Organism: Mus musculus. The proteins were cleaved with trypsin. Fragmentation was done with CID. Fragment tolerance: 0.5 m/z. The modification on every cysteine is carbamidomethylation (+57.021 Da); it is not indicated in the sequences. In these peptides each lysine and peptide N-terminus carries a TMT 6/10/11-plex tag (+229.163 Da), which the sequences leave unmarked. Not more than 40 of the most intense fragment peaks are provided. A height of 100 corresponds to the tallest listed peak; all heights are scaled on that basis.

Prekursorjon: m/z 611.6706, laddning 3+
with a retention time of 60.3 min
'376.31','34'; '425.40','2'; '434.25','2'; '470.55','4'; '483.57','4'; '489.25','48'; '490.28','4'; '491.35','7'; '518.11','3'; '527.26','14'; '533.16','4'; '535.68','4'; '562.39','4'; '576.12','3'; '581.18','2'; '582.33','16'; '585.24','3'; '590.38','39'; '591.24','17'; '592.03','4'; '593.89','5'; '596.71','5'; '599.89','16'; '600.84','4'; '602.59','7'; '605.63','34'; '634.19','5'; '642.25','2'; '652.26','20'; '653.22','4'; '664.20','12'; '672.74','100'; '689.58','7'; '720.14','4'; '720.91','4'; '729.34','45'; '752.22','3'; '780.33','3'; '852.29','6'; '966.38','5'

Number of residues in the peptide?
11 amino acid residues.

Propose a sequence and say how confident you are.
{"LYQSMNSQYLK": "99%"}

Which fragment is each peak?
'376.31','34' y1; '425.40','2' ?; '434.25','2' y5(2+); '470.55','4' ?; '483.57','4' ?; '489.25','48' y2; '490.28','4' y2 13C; '491.35','7' y6(2+); '518.11','3' ?; '527.26','14' b7(2+); '533.16','4' ?; '535.68','4' ?; '562.39','4' ?; '576.12','3' ?; '581.18','2' ?; '582.33','16' b8-H2O(2+); '585.24','3' ?; '590.38','39' ?; '591.24','17' ?; '592.03','4' ?; '593.89','5' ?; '596.71','5' ?; '599.89','16' ?; '600.84','4' ?; '602.59','7' ?; '605.63','34' parent-H2O(3+); '634.19','5' b3; '642.25','2' ?; '652.26','20' y3; '653.22','4' y3 13C; '664.20','12' y9(2+); '672.74','100' b9(2+); '689.58','7' ?; '720.14','4' ?; '720.91','4' ?; '729.34','45' b10(2+); '752.22','3' ?; '780.33','3' y4; '852.29','6' b5; '966.38','5' b6